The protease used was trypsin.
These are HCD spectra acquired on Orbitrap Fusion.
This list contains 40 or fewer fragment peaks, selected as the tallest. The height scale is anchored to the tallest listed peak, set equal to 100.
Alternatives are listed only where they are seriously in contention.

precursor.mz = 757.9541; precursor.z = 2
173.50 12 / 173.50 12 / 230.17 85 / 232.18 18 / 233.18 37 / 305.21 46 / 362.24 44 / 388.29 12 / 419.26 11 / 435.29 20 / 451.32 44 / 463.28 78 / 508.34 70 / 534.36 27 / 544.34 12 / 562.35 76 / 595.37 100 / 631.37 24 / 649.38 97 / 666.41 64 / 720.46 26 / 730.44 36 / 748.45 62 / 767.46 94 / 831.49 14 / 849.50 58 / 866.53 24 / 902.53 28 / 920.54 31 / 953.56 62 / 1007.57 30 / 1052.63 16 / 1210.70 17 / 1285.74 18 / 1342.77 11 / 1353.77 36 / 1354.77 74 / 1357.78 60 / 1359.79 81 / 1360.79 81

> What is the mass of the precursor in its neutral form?
With 1.00728 as the proton mass, (m/z − 1.00728) × 2 = 1513.894 Da.

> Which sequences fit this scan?
[+304.2071]-GTVSVTASGK[+304.2071], almost certain

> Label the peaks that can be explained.
595.37  y3
649.38  b4
767.46  y5
463.28  b2
562.35  b3
508.34  y2
666.41  y4
748.45  b5
953.56  y7
849.50  b6
305.21  cleaved tag
362.24  b1
451.32  y1
730.44  b5-H2O
920.54  b7
1007.57  b8
902.53  b7-H2O
534.36  a3
720.46  a5
866.53  y6
631.37  b4-H2O
435.29  a2
1052.63  y8
831.49  b6-H2O
544.34  b3-H2O